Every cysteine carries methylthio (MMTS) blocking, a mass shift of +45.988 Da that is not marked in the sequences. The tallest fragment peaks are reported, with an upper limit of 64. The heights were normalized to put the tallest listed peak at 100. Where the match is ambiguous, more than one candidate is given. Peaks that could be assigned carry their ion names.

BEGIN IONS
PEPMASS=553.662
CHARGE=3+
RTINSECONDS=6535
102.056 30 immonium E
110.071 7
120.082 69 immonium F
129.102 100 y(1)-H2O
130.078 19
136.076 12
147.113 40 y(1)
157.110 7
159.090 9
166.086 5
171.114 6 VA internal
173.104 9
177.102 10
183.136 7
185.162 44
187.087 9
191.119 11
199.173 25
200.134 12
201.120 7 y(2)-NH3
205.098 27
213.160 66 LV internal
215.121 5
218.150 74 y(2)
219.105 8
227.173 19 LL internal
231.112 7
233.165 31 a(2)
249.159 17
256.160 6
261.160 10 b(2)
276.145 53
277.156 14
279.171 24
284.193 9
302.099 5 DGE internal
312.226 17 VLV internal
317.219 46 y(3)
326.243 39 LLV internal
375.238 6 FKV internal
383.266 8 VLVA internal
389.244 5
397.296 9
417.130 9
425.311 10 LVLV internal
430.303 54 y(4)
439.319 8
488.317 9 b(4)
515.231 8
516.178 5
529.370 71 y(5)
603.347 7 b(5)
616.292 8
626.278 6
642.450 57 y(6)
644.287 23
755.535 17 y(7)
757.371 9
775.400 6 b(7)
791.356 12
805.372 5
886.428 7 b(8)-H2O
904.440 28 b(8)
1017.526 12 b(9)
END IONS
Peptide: IFKVDDGELLVLVAK
Match confidence: 0.99
Runners-up: none found
Modified residues: none
Calculated monoisotopic mass: 1657.9655 Da
Matched intensity: 65%
Backbone bonds with an ion: 11 of 14
Observed mass: 1657.964 Da

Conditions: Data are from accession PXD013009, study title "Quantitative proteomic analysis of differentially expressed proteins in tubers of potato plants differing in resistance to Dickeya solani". Biological source: Solanum tuberosum. Recorded for this sample: material: tuber tissue. Digestion protease: trypsin. Which instrument? Q Exactive.